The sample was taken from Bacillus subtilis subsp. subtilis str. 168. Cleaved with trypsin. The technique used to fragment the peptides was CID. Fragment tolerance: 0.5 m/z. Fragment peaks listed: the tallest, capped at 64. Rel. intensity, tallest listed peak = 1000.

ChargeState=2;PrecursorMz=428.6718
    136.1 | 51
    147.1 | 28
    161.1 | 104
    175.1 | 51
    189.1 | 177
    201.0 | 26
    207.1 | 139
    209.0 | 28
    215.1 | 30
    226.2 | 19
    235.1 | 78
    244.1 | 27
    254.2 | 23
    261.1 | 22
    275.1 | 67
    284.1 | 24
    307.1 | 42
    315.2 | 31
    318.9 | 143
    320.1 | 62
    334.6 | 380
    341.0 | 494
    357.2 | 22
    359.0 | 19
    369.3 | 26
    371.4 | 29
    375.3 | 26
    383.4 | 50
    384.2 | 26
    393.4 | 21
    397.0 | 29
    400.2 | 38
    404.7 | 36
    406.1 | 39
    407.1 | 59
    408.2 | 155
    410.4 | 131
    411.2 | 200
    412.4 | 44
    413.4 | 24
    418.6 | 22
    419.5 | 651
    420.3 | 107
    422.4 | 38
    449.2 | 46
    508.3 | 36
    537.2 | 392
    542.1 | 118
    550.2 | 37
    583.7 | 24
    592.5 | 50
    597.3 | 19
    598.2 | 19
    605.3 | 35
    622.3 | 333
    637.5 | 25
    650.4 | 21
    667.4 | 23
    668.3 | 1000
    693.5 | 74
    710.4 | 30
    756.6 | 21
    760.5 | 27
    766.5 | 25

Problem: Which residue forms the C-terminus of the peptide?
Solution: That is lysine (K).

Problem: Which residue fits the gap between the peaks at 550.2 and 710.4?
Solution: The gap amounts to 160.2; the matching residue is cysteine (C) with carbamidomethylation at residue mass 160.0.

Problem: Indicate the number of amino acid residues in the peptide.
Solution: Residues: 7.

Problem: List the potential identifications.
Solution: GMMETC[+57.0215]K (99%)

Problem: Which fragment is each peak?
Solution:
y1 147.1
a2 161.1
b2 189.1
y2 307.1
y5 2+ 334.6
y3 408.2
parent-H2O 2+ 419.5
b4 449.2
y4 537.2
b5 550.2
y5 668.3
b6 710.4

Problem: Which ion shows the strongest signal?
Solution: The ion at m/z 668.3 is y5, corresponding to the last 5 residues (METCK), charge 1+.

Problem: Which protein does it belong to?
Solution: Inosose isomerase (iolI, P42419), residues 88 to 94.